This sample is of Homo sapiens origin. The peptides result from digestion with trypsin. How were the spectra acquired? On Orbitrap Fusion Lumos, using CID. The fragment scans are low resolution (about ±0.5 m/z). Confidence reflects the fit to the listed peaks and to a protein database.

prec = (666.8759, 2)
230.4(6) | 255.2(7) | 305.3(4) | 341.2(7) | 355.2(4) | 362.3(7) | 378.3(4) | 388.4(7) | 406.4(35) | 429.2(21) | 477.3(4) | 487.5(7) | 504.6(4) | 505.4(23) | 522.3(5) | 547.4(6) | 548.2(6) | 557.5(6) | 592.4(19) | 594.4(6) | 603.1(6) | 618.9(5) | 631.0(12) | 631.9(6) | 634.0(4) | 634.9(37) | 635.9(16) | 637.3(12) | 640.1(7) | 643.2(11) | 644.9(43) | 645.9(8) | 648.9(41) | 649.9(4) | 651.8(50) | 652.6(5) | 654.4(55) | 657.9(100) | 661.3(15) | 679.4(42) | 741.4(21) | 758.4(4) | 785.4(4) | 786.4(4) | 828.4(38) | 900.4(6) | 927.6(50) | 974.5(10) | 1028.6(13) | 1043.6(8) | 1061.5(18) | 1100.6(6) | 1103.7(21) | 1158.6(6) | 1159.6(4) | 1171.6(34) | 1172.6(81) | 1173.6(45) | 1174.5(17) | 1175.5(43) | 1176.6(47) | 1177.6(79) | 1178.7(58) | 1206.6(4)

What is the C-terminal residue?
Arginine, written R.

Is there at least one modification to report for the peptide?
Yes, the peptide has a TMTpro tag on the N-terminus.

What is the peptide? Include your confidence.
[+304.2071]-TVSSPPTSPR
Confidence in the match: near certain

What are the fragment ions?
654.4: y6; 741.4: y7; 828.4: y8; 927.6: y9; 406.4: b1; 505.4: b2; 592.4: b3; 679.4: b4; 974.5: b7; 1061.5: b8; 1158.6: b9; 255.2: y2-NH3; 341.2: y3-H2O; 637.3: y6-NH3; 487.5: b2-H2O; 661.3: b4-H2O; 758.4: b5-H2O; 1043.6: b8-H2O; 378.3: a1; 477.3: a2; 657.9: p-H2O 2+; 1159.6: b9 13C